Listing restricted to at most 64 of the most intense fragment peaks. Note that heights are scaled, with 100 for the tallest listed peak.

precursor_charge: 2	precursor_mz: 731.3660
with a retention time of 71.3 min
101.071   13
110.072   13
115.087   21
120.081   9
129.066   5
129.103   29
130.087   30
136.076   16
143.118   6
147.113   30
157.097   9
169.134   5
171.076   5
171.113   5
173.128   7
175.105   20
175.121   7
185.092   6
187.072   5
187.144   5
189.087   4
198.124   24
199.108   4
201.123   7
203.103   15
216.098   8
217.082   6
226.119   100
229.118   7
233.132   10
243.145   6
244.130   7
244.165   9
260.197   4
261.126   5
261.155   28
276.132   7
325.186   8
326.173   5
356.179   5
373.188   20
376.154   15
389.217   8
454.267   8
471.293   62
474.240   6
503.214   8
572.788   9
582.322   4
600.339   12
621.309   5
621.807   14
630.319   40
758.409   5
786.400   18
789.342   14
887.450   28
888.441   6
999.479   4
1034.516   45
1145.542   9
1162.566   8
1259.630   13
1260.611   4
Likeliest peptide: TTPQFTGEEPLNK
How sure: 0.99
Modifications: none
Chemical formula: C64H100N16O23
Mass error: +1.9 ppm
Intensity explained: 72%
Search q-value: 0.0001
Taxon: Caenorhabditis elegans
Fragment ions:
ion	m/z
imm Q	101.071
imm F	120.081
y1-18	129.103
y1-17	130.087
y1	147.113
internal TP-28	171.113
a2	175.105
b2-18	185.092
internal GE	187.072
internal PQ-28	198.124
internal TP	199.108
b2	203.103
internal PQ	226.119
y2-18	243.145
y2-17	244.130
y2	261.155
internal PLN	325.186
internal PQF	373.188
y4-17	454.267
y4	471.293
y10-18^2	572.788
y5-18	582.322
y5	600.339
y11-18^2	621.309
y11-17^2	621.807
y11^2	630.319
y7	786.400
y8	887.450
y9	1034.516
y10-17	1145.542
y10	1162.566
y11	1259.630

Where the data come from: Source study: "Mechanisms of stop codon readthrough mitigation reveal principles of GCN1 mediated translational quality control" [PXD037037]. The study's record names Caenorhabditis elegans and Homo sapiens. Digestion was done with trypsin. Spectra were recorded on Q Exactive HF using HCD fragmentation.